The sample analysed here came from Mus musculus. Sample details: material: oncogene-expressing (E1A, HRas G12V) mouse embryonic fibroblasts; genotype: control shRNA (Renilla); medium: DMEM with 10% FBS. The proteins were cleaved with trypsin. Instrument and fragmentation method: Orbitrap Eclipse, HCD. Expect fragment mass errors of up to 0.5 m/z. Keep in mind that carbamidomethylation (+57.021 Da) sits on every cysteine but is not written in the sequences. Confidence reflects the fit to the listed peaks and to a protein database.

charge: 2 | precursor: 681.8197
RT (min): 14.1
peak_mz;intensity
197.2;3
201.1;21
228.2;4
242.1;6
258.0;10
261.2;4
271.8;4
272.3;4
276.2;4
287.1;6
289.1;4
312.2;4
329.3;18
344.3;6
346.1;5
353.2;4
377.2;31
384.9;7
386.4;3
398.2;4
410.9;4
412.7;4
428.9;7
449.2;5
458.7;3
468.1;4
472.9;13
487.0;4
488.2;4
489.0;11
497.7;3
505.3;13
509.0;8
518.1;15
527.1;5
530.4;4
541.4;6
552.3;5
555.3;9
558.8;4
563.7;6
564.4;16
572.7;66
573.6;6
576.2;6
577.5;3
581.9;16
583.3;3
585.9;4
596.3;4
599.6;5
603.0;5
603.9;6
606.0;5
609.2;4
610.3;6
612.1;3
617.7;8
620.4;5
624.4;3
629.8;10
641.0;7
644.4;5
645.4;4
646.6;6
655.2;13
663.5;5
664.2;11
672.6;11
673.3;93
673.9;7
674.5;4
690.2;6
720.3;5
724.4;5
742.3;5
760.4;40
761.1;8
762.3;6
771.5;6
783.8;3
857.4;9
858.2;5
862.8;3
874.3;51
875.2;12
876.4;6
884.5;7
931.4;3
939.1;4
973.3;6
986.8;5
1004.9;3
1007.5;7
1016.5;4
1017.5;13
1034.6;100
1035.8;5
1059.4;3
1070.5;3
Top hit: SLQCNSPAQTEK
Probability correct: 99%
Modified residues: only the fixed ones | Chemical formula: C54H91N17O22S | Theoretical neutral mass: 1361.6245 Da | Precursor mass error: +0.2 ppm | Share of listed intensity explained: 58% | Protein: CGG triplet repeat-binding protein 1 (Cggbp1, Q8BHG9) | Protein positions: 89-100 | Species: Mus musculus | Specificity: one end was not made by the enzyme | Residues whose order the peaks leave open: S1-L2, E11-K12
Fragment assignments: y9 at 1034.6 | y6 at 673.3 | y10-H2O^2 at 572.7 | y8 at 874.3 | y7 at 760.4 | y3 at 377.2 | b2 at 201.1 | b3 at 329.3 | y10^2 at 581.9 | y9^2 at 518.1 | y4 at 505.3 | y6-H2O at 655.2 | y9-NH3 at 1017.5 | y8 isotope at 875.2 | b4 at 489.0 | y2-H2O at 258.0 | y8-NH3 at 857.4 | y5 at 576.2 | b6 at 690.2 | b3-NH3 at 312.2 | y2 at 276.2 | y4-NH3 at 488.2 | y9-H2O at 1016.5 | b10-NH3 at 1070.5